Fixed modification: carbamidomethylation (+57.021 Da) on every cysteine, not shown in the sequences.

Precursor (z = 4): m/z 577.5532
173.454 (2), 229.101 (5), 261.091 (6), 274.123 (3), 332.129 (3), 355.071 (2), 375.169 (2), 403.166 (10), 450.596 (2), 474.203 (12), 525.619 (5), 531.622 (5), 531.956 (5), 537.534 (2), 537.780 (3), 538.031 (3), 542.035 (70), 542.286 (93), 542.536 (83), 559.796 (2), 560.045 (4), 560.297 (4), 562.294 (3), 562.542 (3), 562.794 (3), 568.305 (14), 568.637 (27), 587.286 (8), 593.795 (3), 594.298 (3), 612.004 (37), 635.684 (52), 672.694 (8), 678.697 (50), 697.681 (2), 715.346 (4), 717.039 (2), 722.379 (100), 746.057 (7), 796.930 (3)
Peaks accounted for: 796.93 [y(14)++]; 531.62 [y(14)+++]; 612.00 [y(16)+++]; 635.68 [y(17)+++]; 678.70 [y(18)+++]; 722.38 [y(19)+++]; 542.04 [y(19)++++]; 746.06 [y(20)+++]; 559.80 [y(20)++++]; 274.12 [b(3)]; 403.17 [b(4)]; 474.20 [b(5)]; 587.29 [b(6)]; 715.35 [b(7)]; 375.17 [a(4)]; 261.09 [ME internal]; 332.13 [AME internal]; 531.96 [y(14)+++ 13C]; 542.29 [y(19)++++ 13C]; 542.54 [y(19)++++ 13C2]; 560.05 [y(20)++++ 13C]; 560.30 [y(20)++++ 13C2]
Candidate peptides:
1. AAMEALQSQALHATS(fo)QQPLRK (long shot)
2. AAMEALQS(fo)QALHATSQQPLRK (long shot)
3. AAMEALQSQALHAT(fo)SQQPLRK (long shot)

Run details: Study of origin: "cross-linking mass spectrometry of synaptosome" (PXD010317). The specimen is from Mus musculus. Peptides were generated by digestion with trypsin. MS/MS on LTQ Orbitrap Elite, fragmentation by CID.